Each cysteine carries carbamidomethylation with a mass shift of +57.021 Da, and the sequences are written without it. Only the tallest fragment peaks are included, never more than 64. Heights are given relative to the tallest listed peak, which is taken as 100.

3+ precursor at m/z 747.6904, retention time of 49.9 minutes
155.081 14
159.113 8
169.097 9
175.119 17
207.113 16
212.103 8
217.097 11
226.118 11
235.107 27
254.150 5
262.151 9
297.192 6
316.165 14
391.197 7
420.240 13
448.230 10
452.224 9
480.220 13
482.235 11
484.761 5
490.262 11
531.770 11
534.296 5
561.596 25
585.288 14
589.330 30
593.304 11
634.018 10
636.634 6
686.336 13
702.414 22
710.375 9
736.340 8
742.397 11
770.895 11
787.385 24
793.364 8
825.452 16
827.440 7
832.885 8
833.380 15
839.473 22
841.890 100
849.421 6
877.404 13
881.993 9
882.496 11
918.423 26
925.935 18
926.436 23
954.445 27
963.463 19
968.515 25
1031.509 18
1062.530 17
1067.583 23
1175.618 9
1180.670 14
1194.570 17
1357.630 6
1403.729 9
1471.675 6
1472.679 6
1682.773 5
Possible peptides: {"FSVGPAPNGGYYLMTTHWSR": "99%"}
Mods: none | Molecular formula: C103H145N27O28S | Calculated monoisotopic mass: 2240.0473 Da | Precursor mass error: +0.9 ppm | Matched intensity: 56% | Cleavages seen: 17 of 19 | Neutral mass: 2240.049 Da
Ions assigned:
ion	m/z
int GP	155.081
int PA	169.097
y1	175.119
a2	207.113
int PN	212.103
b2-H2O	217.097
int GPA	226.118
b2	235.107
int VGP	254.150
y2	262.151
b3-H2O	316.165
b4	391.197
y3	448.230
y4	585.288
y17^3	636.634
y5	686.336
y12^2	736.340
y6	787.385
y13^2	793.364
y14-H2O^2	832.885
y14-NH3^2	833.380
y14^2	841.890
y15^2	877.404
y7	918.423
y16^2	925.935
y16^2+i	926.436
y17^2	954.445
y8	1031.509
y9	1194.570
y10	1357.630
y12	1471.675
y12+i	1472.679
y14	1682.773

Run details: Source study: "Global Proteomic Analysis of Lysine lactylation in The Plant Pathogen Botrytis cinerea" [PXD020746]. The sample: organism: Botrytis cinerea; strain: B05.10; material: mycelium; genotype: wild type; medium: YEPD; extract: anti-lactyllysine enriched tryptic peptides. Enzyme used for proteolysis: trypsin. Acquisition details: instrument Q Exactive HF, fragmentation HCD.